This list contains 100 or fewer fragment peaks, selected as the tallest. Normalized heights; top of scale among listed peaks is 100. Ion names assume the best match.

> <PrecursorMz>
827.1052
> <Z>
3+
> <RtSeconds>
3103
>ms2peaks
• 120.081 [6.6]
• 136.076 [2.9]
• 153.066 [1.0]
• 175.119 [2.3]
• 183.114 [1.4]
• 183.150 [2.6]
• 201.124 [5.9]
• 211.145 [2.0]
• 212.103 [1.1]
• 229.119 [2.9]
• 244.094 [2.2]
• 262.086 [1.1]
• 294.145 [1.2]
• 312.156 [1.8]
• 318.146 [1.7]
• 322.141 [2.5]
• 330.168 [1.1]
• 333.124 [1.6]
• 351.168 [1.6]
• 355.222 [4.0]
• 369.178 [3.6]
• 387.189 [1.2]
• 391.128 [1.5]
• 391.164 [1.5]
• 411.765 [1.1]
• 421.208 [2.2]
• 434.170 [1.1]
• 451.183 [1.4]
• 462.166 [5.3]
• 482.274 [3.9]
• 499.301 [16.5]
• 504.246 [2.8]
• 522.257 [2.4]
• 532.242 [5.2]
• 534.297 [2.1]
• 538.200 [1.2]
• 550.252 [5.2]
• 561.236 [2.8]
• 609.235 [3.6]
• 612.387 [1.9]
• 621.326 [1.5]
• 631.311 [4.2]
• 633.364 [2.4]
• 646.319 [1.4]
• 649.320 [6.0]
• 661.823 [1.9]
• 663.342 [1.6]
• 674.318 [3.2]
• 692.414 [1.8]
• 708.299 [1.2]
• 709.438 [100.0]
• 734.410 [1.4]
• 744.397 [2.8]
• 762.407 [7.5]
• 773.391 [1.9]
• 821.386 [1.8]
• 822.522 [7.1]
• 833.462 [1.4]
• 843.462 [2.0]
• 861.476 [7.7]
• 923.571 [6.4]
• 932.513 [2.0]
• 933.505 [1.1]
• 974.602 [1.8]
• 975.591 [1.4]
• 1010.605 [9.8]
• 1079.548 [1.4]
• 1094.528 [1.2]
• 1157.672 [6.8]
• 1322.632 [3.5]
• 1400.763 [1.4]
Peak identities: 175.119 y1 +R; 499.301 y4 +PNL; 612.387 y5 +L; 709.438 y6 +P; 355.222 y6^2; 822.522 y7 +L; 411.765 y7^2; 923.571 y8 +T; 1010.605 y9 +S; 1157.672 y10 +F; 1400.763 y12 +NE; 229.119 b2 +EV; 330.168 b3 +T; 387.189 b4 +G; 550.252 b5 +Y; 649.320 b6 +V; 762.407 b7 +L; 861.476 b8 +V; 932.513 b9 +A; 1079.548 b10 +M[Oxidation]; 1322.632 b12 +NE; 482.274 y4-NH3; 692.414 y6-NH3; 312.156 b3-H2O; 369.178 b4-H2O; 532.242 b5-H2O; 631.311 b6-H2O; 744.397 b7-H2O; 843.462 b8-H2O; 201.124 a2; 522.257 a5; 621.326 a6; 734.410 a7; 183.150 internal LP-CO; 211.145 internal LP; 212.103 internal PN; 244.094 internal NE; 262.086 internal M[Oxidation]N; 322.141 internal TGY; 333.124 internal AM[Oxidation]N; 391.128 internal M[Oxidation]NE; 391.164 internal NEF; 421.208 internal VTGY; 462.166 internal AM[Oxidation]NE; 538.200 internal M[Oxidation]NEF; 120.081 immonium F; 136.076 immonium Y
ID: EVTGYVLVAM[Oxidation]NEFSTLPLPNLR, very strong
Error: +4.4 ppm; Intensity explained: 86%; Bonds covered: 17 of 21; Protein: Receptor tyrosine-protein kinase erbB-3 (ERBB3, P21860); Protein's organism: Homo sapiens; Precursor neutral mass: 2478.294 Da; Order taken from the database: E1-V2, N11-E12, P19-L21

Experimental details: The sample derives from Homo sapiens. The digest was prepared with trypsin. For these spectra the fragmentation method was HCD.